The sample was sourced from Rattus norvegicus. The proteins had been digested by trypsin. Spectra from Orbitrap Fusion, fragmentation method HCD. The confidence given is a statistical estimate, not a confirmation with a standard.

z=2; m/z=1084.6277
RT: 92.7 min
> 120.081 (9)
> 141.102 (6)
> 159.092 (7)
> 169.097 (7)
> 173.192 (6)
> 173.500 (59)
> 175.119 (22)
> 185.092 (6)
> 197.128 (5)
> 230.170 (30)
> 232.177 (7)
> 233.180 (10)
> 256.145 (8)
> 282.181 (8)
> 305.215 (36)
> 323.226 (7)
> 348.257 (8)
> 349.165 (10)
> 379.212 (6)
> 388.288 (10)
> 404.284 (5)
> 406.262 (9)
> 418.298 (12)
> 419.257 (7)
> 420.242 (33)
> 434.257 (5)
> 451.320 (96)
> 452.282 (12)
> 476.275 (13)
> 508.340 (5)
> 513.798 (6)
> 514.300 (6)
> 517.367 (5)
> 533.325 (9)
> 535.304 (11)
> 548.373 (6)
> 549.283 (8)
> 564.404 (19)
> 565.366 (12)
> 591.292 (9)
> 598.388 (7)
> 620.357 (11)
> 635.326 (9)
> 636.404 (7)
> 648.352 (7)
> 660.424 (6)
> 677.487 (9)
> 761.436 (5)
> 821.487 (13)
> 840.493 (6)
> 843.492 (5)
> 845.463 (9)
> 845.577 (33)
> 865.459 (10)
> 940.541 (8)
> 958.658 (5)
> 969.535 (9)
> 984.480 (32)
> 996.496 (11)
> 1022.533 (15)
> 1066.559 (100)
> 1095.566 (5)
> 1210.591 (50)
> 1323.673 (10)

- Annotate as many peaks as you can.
  - y1 +K[+304.2071], 451.320
- y2 +I, 564.404
- y3 +L, 677.487
- y5 +PA, 845.577
- y6 +I, 958.658
- b1 +[+304.2071]-D, 420.242
- b2 +L, 533.325
- b3 +S, 620.357
- b6 +SGT, 865.459
- b7 +M, 996.496
- b8 +V, 1095.566
- b9 +D, 1210.591
- b10 +I, 1323.673
- internal-IPA, 282.181
- tag ion, 305.215

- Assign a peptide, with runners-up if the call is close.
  {"[+304.2071]-DLSSGTMVDIPALIK[+304.2071]": "99%"}